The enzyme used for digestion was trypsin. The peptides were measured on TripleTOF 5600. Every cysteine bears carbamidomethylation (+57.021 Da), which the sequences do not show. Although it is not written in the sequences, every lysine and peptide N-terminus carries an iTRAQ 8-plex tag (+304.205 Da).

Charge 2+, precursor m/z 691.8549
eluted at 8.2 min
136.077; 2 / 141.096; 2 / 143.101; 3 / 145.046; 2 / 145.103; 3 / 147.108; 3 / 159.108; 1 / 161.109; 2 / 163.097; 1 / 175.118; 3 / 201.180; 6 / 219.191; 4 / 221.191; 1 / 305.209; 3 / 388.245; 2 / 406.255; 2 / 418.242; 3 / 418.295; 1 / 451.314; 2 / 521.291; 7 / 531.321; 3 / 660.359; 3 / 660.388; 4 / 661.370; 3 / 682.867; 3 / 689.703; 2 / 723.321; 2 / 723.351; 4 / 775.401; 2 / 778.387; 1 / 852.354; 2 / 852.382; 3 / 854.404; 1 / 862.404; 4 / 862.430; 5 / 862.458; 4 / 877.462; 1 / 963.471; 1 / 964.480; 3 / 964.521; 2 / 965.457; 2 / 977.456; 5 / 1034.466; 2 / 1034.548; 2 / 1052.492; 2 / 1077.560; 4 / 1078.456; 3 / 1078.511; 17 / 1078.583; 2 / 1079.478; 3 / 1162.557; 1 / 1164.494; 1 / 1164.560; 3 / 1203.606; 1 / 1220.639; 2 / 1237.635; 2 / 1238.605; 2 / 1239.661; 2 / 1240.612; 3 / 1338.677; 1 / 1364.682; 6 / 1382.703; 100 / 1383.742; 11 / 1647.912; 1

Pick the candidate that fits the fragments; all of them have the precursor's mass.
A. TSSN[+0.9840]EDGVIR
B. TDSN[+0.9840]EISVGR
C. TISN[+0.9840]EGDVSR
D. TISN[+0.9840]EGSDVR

B
Ion matches (b and y): 3 for A, 13 for B, 3 for C and 3 for D.

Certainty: high
Annotation: 1382.70: precursor | 521.29: b2 | 862.43: y8 | 977.46: y9 | 723.35: b4 | 660.36: y6 | 418.24: y4 | 852.38: b5 | 175.12: y1 | 531.32: y5 | 305.21: intact tag | 1052.49: b7 | 965.46: b6 | 406.26: b1 | 1034.47: b7-H2O | 775.40: y7